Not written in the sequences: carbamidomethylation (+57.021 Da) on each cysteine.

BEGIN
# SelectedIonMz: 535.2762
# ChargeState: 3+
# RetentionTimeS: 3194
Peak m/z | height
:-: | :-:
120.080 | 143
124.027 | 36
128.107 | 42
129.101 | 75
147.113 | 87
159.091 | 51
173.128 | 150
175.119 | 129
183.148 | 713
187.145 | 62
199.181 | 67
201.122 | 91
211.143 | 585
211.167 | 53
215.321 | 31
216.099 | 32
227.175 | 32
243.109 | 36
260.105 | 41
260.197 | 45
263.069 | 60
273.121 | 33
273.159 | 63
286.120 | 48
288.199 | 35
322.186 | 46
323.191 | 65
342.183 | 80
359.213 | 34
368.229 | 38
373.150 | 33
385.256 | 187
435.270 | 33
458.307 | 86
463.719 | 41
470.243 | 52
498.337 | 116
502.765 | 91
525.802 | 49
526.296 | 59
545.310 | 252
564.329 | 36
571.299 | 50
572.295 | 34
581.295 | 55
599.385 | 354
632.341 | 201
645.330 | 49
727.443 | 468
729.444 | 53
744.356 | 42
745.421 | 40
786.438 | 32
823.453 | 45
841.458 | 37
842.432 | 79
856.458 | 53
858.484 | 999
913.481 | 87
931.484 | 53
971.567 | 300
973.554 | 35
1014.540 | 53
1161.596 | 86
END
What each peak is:
| m/z | ion |
|---|---|
| 147.113 | y(1) |
| 260.197 | y(2) |
| 545.310 | y(5) |
| 273.159 | y(5)^2 |
| 632.341 | y(6) |
| 745.421 | y(7) |
| 931.484 | y(9) |
| 1161.596 | y(11) |
| 581.295 | y(11)^2 |
| 645.330 | y(13)^2 |
| 201.122 | b(2) |
| 129.101 | y(1)-18 |
| 856.458 | y(8)-18 |
| 913.481 | y(9)-18 |
| 572.295 | y(11)-18^2 |
| 744.356 | y(15)-17^2 |
| 173.128 | a(2) |
| 243.109 | internal NGA |
| 286.120 | internal PGM |
| 373.150 | internal SPGM |
| 120.080 | imm F |
Suggested sequence: VTNGAFT(-h2o)GEISPGMIK (60%) / VTNGAFTGE(-h2o)ISPGMIK (30%)
From protein: Triosephosphate isomerase (TPI1, P60174); Protein's organism: Homo sapiens; Precursor neutral mass: 1602.807 Da

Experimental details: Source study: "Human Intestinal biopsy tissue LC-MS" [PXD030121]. The analysed material came from Homo sapiens. Sample conditions: material: colon biopsy tissue; clinical group: severe ulcerative colitis; treatment: none (no infliximab history). Proteins were proteolysed with trypsin. MS2 spectra: HCD, acquired on Orbitrap Exploris 480.